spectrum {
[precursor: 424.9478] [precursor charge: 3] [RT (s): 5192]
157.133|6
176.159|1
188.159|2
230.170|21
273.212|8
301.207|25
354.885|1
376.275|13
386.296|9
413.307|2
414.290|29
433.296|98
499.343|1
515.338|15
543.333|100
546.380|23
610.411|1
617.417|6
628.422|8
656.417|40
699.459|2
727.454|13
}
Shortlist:
#1 [TMT6plex]-AIELALGK[TMT6plex] (near certain, 99%)
Theoretical neutral mass: 1271.8219 Da | Backbone bonds with an ion: 7 of 7 | Observed mass: 1271.822 Da
Peaks accounted for:
230.170 → intact tag
273.212 → a1
301.207 → b1
376.275 → y1
386.296 → a2
414.290 → b2
433.296 → y2
515.338 → a3
543.333 → b3
546.380 → y3
617.417 → y4
628.422 → a4
656.417 → b4
699.459 → a5
727.454 → b5

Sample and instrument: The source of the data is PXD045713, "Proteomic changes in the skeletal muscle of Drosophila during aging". Organism: Drosophila melanogaster. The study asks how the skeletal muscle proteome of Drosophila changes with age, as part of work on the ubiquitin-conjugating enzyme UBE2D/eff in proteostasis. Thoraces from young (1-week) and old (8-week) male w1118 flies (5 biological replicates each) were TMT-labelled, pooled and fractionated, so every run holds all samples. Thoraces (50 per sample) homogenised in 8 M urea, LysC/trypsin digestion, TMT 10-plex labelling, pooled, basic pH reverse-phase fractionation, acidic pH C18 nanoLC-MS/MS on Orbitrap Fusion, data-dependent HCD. The sample: run type: fraction series; strain: w1118; material: thorax (skeletal muscle), male; mixed conditions: age 1 week and 8 weeks; fraction: 3. Digestion protease: trypsin. Fragment spectra were generated by HCD and measured on Orbitrap Fusion.